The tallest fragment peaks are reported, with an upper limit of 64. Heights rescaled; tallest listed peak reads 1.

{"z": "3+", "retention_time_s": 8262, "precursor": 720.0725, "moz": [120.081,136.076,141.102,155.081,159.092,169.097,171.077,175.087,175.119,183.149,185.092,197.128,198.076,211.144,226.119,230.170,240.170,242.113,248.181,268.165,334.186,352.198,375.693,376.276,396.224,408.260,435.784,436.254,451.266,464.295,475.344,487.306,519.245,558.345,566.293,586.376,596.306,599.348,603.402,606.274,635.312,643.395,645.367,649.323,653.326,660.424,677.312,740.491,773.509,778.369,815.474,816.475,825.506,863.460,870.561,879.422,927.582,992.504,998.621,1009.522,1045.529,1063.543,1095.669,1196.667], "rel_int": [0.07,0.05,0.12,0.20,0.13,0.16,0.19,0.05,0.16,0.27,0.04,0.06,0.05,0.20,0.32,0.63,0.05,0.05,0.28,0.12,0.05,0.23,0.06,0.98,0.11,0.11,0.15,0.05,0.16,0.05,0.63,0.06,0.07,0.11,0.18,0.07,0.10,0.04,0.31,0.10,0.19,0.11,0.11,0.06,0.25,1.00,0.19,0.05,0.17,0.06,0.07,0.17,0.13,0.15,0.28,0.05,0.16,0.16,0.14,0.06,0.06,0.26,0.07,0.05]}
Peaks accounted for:
* 376.276 = y1
* 475.344 = y2
* 603.402 = y3
* 660.424 = y4
* 773.509 = y5
* 870.561 = y6
* 435.784 = y6++
* 927.582 = y7
* 464.295 = y7++
* 998.621 = y8
* 1095.669 = y9
* 352.198 = b3
* 451.266 = b4
* 566.293 = b5
* 653.326 = b6
* 375.693 = b7++
* 863.460 = b8
* 992.504 = b9
* 1063.543 = b10
* 586.376 = y3-NH3
* 643.395 = y4-NH3
* 197.128 = b2-H2O
* 334.186 = b3-H2O
* 635.312 = b6-H2O
* 1045.529 = b10-H2O
* 141.102 = int(AP-CO)
* 155.081 = int(GP)
* 169.097 = int(AP)
* 183.149 = int(PL-CO)
* 185.092 = int(SP)
* 211.144 = int(PL)
* 226.119 = int(PAG)
* 268.165 = int(GPL)
* 396.224 = int(PLGQ)
* 436.254 = int(PAGPL)
* 230.170 = intact tag
Possible peptides:
- LTHVDSPLEAPAGPLGQVK[+229.1629] 99%
Modified residues: a TMT 6/10/11-plex tag on K19 | Theoretical neutral mass: 2157.1997 Da | Mass error: -1.8 ppm | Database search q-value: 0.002 | Protein match: Extended synaptotagmin-1 (ESYT1, Q9BSJ8) | Neutral mass: 2157.196 Da | Order not fixed by the main ion series: L1-H3

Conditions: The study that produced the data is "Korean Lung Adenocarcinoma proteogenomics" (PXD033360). Organism: Homo sapiens. Conditions of this sample: material: lung tissue; clinical group: never-smoker lung adenocarcinoma without EGFR or ALK alteration; extract: tryptic peptides, high-pH reversed-phase fraction, global proteome; fraction: 8. Peptides were generated by digestion with trypsin. Which instrument and fragmentation? Q Exactive and HCD.